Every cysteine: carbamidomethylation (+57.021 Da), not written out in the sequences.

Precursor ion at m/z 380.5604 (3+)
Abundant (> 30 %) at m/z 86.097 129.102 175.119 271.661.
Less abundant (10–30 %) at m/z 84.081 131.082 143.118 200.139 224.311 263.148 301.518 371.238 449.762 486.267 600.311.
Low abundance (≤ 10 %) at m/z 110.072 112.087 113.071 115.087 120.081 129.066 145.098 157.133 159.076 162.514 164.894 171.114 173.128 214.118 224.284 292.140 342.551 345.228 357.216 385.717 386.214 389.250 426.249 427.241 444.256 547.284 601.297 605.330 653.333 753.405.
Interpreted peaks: y1 = 175.119; y4²⁺ = 271.661; y6²⁺ = 385.717; y7²⁺ = 449.762; b2 = 129.066; y4-NH3²⁺ = 263.148; y6-NH3 = 753.405; internal KLD = 357.216; imm K-NH3 = 84.081; imm L/I = 86.097; imm R-NH3 = 112.087
Assignment: AGIKLDPNRR [confident, 98%]
Modified residues: none; Calculated monoisotopic mass: 1138.6571 Da; Mass error: +2.0 ppm; Bonds covered: 5 of 9; Protein match: Response regulator transcription factor (OGH68_27980, A0ABY6IFG8); Position in protein: 130-139; Species: Streptomyces peucetius; Measured neutral mass: 1138.659 Da; Order not shown by the fragments: A1-G2, L5-D6, P7-R9

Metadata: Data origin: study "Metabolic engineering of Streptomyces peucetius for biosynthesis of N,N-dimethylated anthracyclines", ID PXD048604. The sample analysed here came from Streptomyces peucetius subsp. caesius. Digestion of the proteins employed trypsin. Fragmentation was carried out by HCD, with Q Exactive HF as the instrument.